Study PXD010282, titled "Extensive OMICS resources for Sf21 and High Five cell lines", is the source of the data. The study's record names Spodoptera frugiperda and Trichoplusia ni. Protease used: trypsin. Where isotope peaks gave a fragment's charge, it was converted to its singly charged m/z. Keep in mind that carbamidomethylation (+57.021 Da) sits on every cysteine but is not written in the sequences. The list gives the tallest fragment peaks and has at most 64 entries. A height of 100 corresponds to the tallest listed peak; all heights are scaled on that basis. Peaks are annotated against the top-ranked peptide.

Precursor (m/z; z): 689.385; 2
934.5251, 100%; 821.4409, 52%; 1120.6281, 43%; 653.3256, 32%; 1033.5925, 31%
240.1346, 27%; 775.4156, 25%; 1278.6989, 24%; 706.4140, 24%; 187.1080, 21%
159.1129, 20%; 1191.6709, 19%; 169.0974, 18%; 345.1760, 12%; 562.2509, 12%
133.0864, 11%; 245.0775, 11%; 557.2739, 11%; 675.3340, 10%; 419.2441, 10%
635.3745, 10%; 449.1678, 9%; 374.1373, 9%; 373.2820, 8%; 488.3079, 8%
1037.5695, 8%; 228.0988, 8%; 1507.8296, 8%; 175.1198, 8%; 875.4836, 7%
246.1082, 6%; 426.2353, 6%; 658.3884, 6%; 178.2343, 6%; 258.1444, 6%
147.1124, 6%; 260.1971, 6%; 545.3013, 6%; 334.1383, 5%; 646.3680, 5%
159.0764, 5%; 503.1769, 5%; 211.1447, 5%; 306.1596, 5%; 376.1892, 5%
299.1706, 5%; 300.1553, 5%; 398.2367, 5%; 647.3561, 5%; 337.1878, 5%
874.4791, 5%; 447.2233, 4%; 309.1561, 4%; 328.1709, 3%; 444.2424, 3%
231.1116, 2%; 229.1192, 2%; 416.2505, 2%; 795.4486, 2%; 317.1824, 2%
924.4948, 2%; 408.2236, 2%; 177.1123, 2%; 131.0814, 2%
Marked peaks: y1 +K (147.1124), y2 +L (260.1971), y3 +L (373.2820), y4 +D (488.3079), y5 +F (635.3745), y6 +A (706.4140), y7 +D (821.4409), y8 +L (934.5251), y9 +V (1033.5925), y10 +S (1120.6281), y11 +A (1191.6709), y12 +S (1278.6989), b2 +VS (187.1080), b3 +A (258.1444), b4 +S (345.1760), b5 +V (444.2424), b2-18 (169.0974), b3-18 (240.1346), b5-18 (426.2353), a2 (159.1129), a4 (317.1824), a5 (416.2505), SA-28 internal (131.0814), SA internal (159.0764), SAS-18 internal (228.0988), LD internal (229.1192), SAS internal (246.1082), LDA internal (300.1553), DAF internal (334.1383), FDL internal (376.1892), LDAF internal (447.2233), DAFD internal (449.1678)
Ranking:
1) VSASVLDAFDLLK - 99%
Modified residues: none
Chemical formula: C63H104N14O20
Backbone bonds with an ion: 12 of 12
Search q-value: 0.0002
From protein: Myb-binding protein 1A-like protein (LOC113502868, A0A7E5WJ99)
Taxon: Trichoplusia ni
Neutral mass: 1376.755 Da